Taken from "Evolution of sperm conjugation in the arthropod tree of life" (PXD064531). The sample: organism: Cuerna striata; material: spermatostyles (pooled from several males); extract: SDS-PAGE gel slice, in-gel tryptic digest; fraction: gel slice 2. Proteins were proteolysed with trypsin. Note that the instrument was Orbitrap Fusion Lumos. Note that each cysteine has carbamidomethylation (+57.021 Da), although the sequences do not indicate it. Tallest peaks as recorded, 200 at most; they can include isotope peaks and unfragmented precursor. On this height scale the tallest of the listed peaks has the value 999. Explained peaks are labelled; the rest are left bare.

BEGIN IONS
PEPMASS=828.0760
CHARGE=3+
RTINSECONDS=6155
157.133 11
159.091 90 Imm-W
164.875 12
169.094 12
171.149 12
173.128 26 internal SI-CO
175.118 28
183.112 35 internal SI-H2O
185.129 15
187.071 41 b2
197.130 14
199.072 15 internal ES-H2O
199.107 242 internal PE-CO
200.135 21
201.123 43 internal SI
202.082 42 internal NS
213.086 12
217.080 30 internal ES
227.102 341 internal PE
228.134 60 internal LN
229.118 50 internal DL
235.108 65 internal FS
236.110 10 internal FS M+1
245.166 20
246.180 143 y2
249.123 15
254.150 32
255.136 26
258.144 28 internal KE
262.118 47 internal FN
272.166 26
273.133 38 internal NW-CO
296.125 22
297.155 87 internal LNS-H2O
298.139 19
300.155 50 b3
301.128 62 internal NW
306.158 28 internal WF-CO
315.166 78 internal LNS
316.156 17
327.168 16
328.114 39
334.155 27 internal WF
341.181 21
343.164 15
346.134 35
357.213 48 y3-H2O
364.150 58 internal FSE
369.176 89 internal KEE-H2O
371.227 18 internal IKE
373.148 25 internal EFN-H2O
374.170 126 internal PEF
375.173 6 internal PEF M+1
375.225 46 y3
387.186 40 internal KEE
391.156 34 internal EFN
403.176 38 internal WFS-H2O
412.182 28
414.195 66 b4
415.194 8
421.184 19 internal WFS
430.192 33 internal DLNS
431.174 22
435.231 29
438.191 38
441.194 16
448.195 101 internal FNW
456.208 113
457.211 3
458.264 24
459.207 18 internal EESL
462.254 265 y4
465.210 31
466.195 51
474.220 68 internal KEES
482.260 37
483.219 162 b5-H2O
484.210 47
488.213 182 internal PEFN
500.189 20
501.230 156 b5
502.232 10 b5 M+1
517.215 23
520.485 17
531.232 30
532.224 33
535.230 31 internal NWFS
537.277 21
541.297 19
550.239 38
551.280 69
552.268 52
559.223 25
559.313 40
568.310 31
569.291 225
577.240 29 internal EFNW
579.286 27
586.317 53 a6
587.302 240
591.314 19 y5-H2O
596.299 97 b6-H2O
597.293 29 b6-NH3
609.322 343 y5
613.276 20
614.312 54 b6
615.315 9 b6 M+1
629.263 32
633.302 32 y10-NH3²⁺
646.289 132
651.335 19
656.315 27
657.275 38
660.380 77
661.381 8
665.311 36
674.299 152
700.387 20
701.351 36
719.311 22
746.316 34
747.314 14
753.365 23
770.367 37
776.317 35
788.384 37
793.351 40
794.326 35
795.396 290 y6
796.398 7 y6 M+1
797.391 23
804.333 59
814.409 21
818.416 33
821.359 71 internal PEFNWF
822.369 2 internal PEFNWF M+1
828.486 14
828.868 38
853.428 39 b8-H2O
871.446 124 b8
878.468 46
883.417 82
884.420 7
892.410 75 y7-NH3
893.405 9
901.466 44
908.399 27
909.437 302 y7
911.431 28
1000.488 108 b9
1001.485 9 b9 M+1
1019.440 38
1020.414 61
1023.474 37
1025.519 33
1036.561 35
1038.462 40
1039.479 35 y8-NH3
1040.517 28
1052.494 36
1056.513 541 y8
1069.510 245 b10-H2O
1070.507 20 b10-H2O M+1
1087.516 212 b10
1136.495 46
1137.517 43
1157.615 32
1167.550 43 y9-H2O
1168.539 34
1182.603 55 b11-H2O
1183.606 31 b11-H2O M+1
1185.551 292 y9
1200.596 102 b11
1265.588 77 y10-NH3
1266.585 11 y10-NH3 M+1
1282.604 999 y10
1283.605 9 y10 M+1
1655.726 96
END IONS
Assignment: ADLNSIKEESLPEFNWFSEVK (near certain)
Modifications: none; Chemical formula: C113H168N26O37; Mass error: -0.1 ppm; Bonds covered: 17 of 20; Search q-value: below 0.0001; Neutral mass: 2481.206 Da